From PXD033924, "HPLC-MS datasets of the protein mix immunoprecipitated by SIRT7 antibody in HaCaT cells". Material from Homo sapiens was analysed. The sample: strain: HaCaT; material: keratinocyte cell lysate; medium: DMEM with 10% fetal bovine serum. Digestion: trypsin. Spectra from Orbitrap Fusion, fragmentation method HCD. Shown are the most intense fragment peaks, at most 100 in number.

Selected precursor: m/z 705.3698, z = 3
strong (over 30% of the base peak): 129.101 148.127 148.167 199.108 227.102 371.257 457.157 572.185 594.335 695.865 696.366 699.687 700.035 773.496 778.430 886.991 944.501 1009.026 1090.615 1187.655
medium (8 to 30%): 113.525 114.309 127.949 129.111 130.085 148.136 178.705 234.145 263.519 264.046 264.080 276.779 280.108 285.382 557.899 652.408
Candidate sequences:
1. PEDDDVKKPALQSSVVATSK | highly likely
PTMs: none
Precursor mass error: -1.3 ppm
Bonds covered: 9 of 19
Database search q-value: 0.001
From protein: Pinin (PNN, Q9H307)
Protein positions: 102-121
Organism: Homo sapiens
Stretches of unproven order: V6-K8, A10-Q12, S13-T18, S19-K20
Identified fragments:
234.15  y2
778.43  y8
1090.62  y11
1187.66  y12
594.34  y12++
886.99  y17++
944.50  y18++
1009.03  y19++
227.10  b2
457.16  b4
572.19  b5
129.10  y1-H2O
130.09  y1-NH3
199.11  a2